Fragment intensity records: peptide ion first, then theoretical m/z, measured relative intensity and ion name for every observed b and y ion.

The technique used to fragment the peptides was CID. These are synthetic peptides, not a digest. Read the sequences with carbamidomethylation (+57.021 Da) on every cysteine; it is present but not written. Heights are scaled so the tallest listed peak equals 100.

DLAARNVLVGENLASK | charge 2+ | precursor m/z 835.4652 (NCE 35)
234.145, 1 (y2);
300.155, 3 (b3);
305.182, 6 (y3);
371.193, 1 (b4);
409.224, 1 (y8(2+));
418.266, 7 (y4);
427.248, 2 (b8(2+));
476.782, 2 (b9(2+));
505.293, 1 (b10(2+));
515.301, 3 (y10(2+));
527.294, 4 (b5);
532.309, 13 (y5);
569.814, 3 (b11(2+));
572.322, 2 (y11(2+));
626.836, 3 (b12(2+));
641.337, 4 (b6);
650.373, 2 (y12(2+));
661.352, 6 (y6);
683.378, 24 (b13(2+));
685.891, 5 (y13(2+));
718.373, 53 (y7);
721.410, 12 (y14(2+));
740.405, 19 (b7);
762.412, 3 (b15(2+));
777.952, 100 (y15(2+));
817.441, 51 (y8);
853.489, 29 (b8);
930.525, 11 (y9);
952.557, 80 (b9);
1009.579, 8 (b10);
1029.594, 5 (y10);
1138.621, 25 (b11);
1143.637, 4 (y11);
1252.664, 17 (b12);
1299.738, 1 (y12);
1365.749, 13 (b13);
1370.775, 1 (y13);
1436.786, 30 (b14);
1441.812, 1 (y14);
1523.818, 9 (b15);
1554.896, 1 (y15)

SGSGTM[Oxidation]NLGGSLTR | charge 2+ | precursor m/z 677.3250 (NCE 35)
232.093, 1 (b3);
276.167, 8 (y2);
289.114, 1 (b4);
352.208, 1 (y7(2+));
389.251, 8 (y3);
390.162, 3 (b5);
409.230, 1 (y8(2+));
476.283, 11 (y4);
482.748, 3 (y9(2+));
533.271, 27 (y10(2+));
533.304, 27 (y5);
537.197, 1 (b6);
561.782, 12 (y11(2+));
590.326, 100 (y6);
605.298, 22 (y12(2+));
651.240, 6 (b7);
703.410, 18 (y7);
764.324, 15 (b8);
817.453, 26 (y8);
821.346, 2 (b9);
878.367, 1 (b10);
964.488, 16 (y9);
965.399, 9 (b11);
1065.536, 4 (y10);
1078.483, 2 (b12);
1122.557, 4 (y11);
1179.531, 2 (b13);
1209.589, 1 (y12);
1266.611, 1 (y13)

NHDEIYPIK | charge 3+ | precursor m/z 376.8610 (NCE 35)
147.113, 7 (y1);
179.128, 9 (y3(2+));
184.072, 1 (b3(2+));
252.109, 1 (b2);
260.660, 32 (y4(2+));
305.135, 21 (b5(2+));
317.202, 4 (y5(2+));
357.250, 100 (y3);
367.136, 89 (b3);
386.667, 24 (b6(2+));
435.193, 10 (b7(2+));
439.237, 4 (y7(2+));
491.735, 4 (b8(2+));
496.179, 27 (b4);
507.766, 5 (y8(2+));
520.313, 49 (y4);
609.263, 46 (b5);
633.397, 1 (y5);
762.440, 1 (y6);
772.326, 4 (b6)

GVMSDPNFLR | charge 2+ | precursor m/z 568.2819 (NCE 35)
175.119, 4 (y1);
288.138, 10 (b3);
288.203, 10 (y2);
323.687, 1 (y5(2+));
375.170, 12 (b4);
381.201, 1 (y6(2+));
435.271, 3 (y3);
490.197, 100 (b5);
490.237, 100 (y8(2+));
539.771, 23 (y9(2+));
587.249, 3 (b6);
646.367, 53 (y5);
701.292, 3 (b7);
761.394, 15 (y6);
848.361, 34 (b8);
848.426, 34 (y7);
961.445, 5 (b9);
979.467, 18 (y8);
1078.535, 1 (y9)

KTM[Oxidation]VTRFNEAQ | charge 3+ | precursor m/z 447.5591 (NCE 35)
147.076, 20 (y1);
189.096, 1 (b3(2+));
218.114, 3 (y2);
230.150, 1 (b2);
238.631, 1 (b4(2+));
289.154, 1 (b5(2+));
347.156, 1 (y3);
367.205, 2 (b6(2+));
433.212, 1 (y7(2+));
440.739, 1 (b7(2+));
461.199, 1 (y4);
476.254, 1 (b4);
482.746, 1 (y8(2+));
497.761, 5 (b8(2+));
556.264, 1 (y9(2+));
562.282, 27 (b9(2+));
577.301, 1 (b5);
597.800, 100 (b10(2+));
606.788, 10 (y10(2+));
608.267, 7 (y5);
733.403, 1 (b6);
764.369, 1 (y6);
865.416, 1 (y7);
880.471, 1 (b7);
964.485, 1 (y8)

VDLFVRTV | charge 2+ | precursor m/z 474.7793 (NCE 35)
215.103, 35 (b2);
219.134, 14 (y2);
311.190, 1 (y5(2+));
328.187, 46 (b3);
365.716, 1 (b6(2+));
367.732, 35 (y6(2+));
375.235, 66 (y3);
416.240, 11 (b7(2+));
425.245, 1 (y7(2+));
475.255, 1 (b4);
574.324, 21 (b5);
621.372, 100 (y5);
730.425, 19 (b6);
734.456, 82 (y6);
831.472, 10 (b7);
849.483, 9 (y7)

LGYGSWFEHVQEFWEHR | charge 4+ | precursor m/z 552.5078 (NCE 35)
156.593, 1 (y2(2+));
171.113, 2 (b2);
175.119, 1 (y1);
221.114, 1 (y3(2+));
312.178, 2 (y2);
314.154, 1 (y4(2+));
334.176, 2 (b3);
377.517, 1 (y8(3+));
387.688, 2 (y5(2+));
391.198, 1 (b4);
423.204, 1 (y9(3+));
441.220, 3 (y3);
452.209, 1 (y6(2+));
466.218, 1 (y10(3+));
478.230, 1 (b5);
515.241, 2 (y11(3+));
516.238, 1 (y7(2+));
539.243, 1 (b9(2+));
565.773, 1 (y8(2+));
577.267, 2 (y12(3+));
588.777, 1 (b10(2+));
627.300, 4 (y4);
634.302, 2 (y9(2+));
652.807, 1 (b11(2+));
664.309, 1 (b6);
698.823, 100 (y10(2+));
717.328, 4 (b12(2+));
772.357, 8 (y11(2+));
774.368, 1 (y5);
790.862, 1 (b13(2+));
811.377, 1 (b7);
865.397, 5 (y12(2+));
883.902, 1 (b14(2+));
903.411, 1 (y6);
908.913, 4 (y13(2+));
937.424, 10 (y14(2+));
940.420, 1 (b8);
948.423, 1 (b15(2+));
1016.952, 1 (b16(2+));
1031.469, 1 (y7);
1047.466, 1 (y16(2+));
1077.479, 1 (b9);
1130.538, 1 (y8);
1176.547, 1 (b10);
1267.597, 1 (y9);
1304.606, 1 (b11);
1433.648, 1 (b12);
1766.796, 1 (b14)

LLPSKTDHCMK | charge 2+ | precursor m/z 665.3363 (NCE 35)
227.175, 2 (b2);
270.181, 1 (b5(2+));
278.153, 1 (y2);
324.228, 1 (b3);
345.639, 1 (y5(2+));
378.219, 1 (b7(2+));
396.162, 1 (y6(2+));
411.260, 1 (b4);
438.184, 2 (y3);
460.210, 2 (y7(2+));
503.726, 1 (y8(2+));
526.763, 1 (b9(2+));
539.355, 1 (b5);
552.252, 100 (y9(2+));
575.243, 11 (y4);
592.284, 2 (b10(2+));
608.794, 8 (y10(2+));
640.403, 2 (b6);
690.270, 2 (y5);
755.430, 6 (b7);
791.317, 7 (y6);
892.489, 1 (b8);
919.412, 2 (y7);
1006.444, 2 (y8);
1052.519, 1 (b9);
1103.497, 14 (y9);
1183.560, 1 (b10);
1216.581, 1 (y10)

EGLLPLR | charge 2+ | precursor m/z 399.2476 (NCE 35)
175.119, 1 (y1);
187.071, 2 (b2);
249.674, 1 (y4(2+));
288.203, 1 (y2);
300.155, 3 (b3);
306.216, 1 (y5(2+));
385.256, 100 (y3);
413.239, 2 (b4);
498.340, 6 (y4);
510.292, 1 (b5);
611.424, 1 (y5);
623.376, 1 (b6);
668.445, 1 (y6)

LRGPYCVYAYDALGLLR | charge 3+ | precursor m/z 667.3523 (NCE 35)
201.147, 1 (y3(2+));
270.192, 1 (b2);
286.200, 1 (y5(2+));
288.203, 12 (y2);
294.169, 1 (b5(2+));
321.719, 1 (y6(2+));
327.214, 1 (b3);
374.184, 2 (b6(2+));
379.232, 1 (y7(2+));
401.287, 17 (y3);
423.718, 8 (b7(2+));
424.267, 2 (b4);
458.309, 100 (y4);
460.764, 6 (y8(2+));
496.282, 3 (y9(2+));
505.250, 18 (b8(2+));
540.768, 26 (b9(2+));
571.393, 30 (y5);
577.814, 18 (y10(2+));
587.330, 3 (b5);
622.300, 18 (b10(2+));
627.348, 3 (y11(2+));
642.430, 34 (y6);
679.814, 17 (b11(2+));
707.363, 2 (y12(2+));
715.332, 54 (b12(2+));
747.361, 3 (b6);
757.457, 33 (y7);
771.874, 78 (b13(2+));
800.385, 41 (b14(2+));
837.421, 1 (y14(2+));
846.429, 9 (b7);
856.927, 48 (b15(2+));
865.932, 4 (y15(2+));
913.469, 57 (b16(2+));
920.520, 29 (y8);
943.983, 1 (y16(2+));
991.557, 12 (y9);
1009.492, 5 (b8);
1080.530, 6 (b9);
1154.620, 5 (y10);
1243.593, 1 (b10);
1253.689, 1 (y11);
1358.620, 1 (b11);
1413.719, 1 (y12);
1429.657, 1 (b12);
1599.762, 1 (b14)

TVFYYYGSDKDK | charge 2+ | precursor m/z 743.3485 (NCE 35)
262.140, 2 (y2);
325.161, 1 (y6(2+));
348.192, 7 (b3);
390.235, 7 (y3);
488.225, 3 (y8(2+));
505.262, 1 (y4);
511.255, 3 (b4);
569.756, 6 (y9(2+));
592.294, 4 (y5);
643.290, 100 (y10(2+));
649.315, 22 (y6);
674.318, 2 (b5);
692.825, 4 (y11(2+));
812.378, 31 (y7);
837.382, 2 (b6);
894.403, 1 (b7);
975.442, 39 (y8);
981.435, 1 (b8);
1096.462, 4 (b9);
1138.505, 25 (y9);
1224.557, 1 (b10);
1285.573, 26 (y10);
1339.584, 5 (b11);
1384.642, 1 (y11)

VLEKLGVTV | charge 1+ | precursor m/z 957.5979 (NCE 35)
318.202, 1 (y3);
342.202, 3 (b3);
375.224, 1 (y4);
470.297, 8 (b4);
488.308, 1 (y5);
583.381, 21 (b5);
616.403, 9 (y6);
640.403, 13 (b6);
739.471, 100 (b7);
745.445, 5 (y7);
840.519, 34 (b8);
858.529, 3 (y8)